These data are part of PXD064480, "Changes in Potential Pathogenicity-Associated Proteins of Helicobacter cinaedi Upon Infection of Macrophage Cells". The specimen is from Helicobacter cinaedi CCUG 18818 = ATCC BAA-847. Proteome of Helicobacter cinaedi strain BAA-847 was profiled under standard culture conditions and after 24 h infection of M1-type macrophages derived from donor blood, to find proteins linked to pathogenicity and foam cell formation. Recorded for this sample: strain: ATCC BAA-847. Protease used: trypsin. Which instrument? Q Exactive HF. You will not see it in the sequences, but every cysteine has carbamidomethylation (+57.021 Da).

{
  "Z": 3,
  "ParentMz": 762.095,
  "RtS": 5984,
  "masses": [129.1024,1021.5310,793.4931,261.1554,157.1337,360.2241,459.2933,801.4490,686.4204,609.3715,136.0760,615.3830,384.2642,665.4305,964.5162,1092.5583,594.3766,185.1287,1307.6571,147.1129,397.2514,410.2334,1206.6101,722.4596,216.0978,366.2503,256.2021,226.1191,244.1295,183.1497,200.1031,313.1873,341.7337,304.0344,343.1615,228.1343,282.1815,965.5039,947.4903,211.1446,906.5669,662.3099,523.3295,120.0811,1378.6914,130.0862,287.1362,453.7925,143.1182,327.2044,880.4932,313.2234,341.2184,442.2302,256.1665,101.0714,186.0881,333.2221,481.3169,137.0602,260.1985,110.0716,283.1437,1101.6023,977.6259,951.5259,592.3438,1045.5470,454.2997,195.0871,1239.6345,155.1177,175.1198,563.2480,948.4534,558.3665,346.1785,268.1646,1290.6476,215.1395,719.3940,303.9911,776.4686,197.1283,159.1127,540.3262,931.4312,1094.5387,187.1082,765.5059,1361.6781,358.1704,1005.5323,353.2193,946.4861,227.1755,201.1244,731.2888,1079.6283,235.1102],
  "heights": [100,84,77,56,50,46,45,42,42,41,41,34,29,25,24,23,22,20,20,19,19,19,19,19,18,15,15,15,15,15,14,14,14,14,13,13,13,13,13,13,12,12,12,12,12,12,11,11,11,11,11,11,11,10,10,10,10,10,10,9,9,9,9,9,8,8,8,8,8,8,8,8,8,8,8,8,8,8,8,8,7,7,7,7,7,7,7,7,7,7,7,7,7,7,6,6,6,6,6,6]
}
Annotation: {"y1 +K": 147.1129, "y2 +N": 261.1554, "y3 +V": 360.2241, "y4 +V": 459.2933, "y5 +V": 558.3665, "y6 +G": 615.3830, "y7 +A": 686.4204, "y8 +D": 801.4490, "y9 +Y": 964.5162, "y10 +G": 1021.5310, "y11 +A": 1092.5583, "y12 +N": 1206.6101, "y13 +T": 1307.6571, "y14 +A": 1378.6914, "b2 +AI": 185.1287, "b3 +K": 313.2234, "b4 +A": 384.2642, "b5 +P": 481.3169, "b7 +LA": 665.4305, "b7^2+": 333.2221, "b8 +Q": 793.4931, "b8^2+": 397.2514, "b9 +I": 906.5669, "b9^2+": 453.7925, "b10 +A": 977.6259, "y1-H2O": 129.1024, "y1-NH3": 130.0862, "y2-NH3": 244.1295, "y9-H2O": 946.4861, "y9-NH3": 947.4903, "y13-NH3": 1290.6476, "y14-NH3": 1361.6781, "b4-H2O": 366.2503, "b8-NH3": 776.4686, "a2": 157.1337, "internal PL-CO": 183.1497, "internal NA": 186.0881, "internal AQ": 200.1031, "internal PL": 211.1446, "internal TN": 216.0978, "internal AGV": 228.1343, "internal GVV": 256.1665, "internal APL": 282.1815, "internal ATN": 287.1362, "internal LAQ": 313.1873, "internal AGVV": 327.2044, "internal DAGV": 343.1615, "internal APLA": 353.2193, "internal ATNA": 358.1704, "imm(Q)": 101.0714, "imm(Y)": 136.0760}
Peptide: AIKAPLAQIATNAGYDAGVVVNK (prob. 0.99)
Mods: none; Molecular formula: C102H170N28O31; Calculated mass: 2283.2587 Da; Matched intensity: 70%; Protein: Chaperonin GroEL (groEL, A0AAI8QI73); Residues: 443-465; Organism: Helicobacter cinaedi; Precursor neutral mass: 2283.263 Da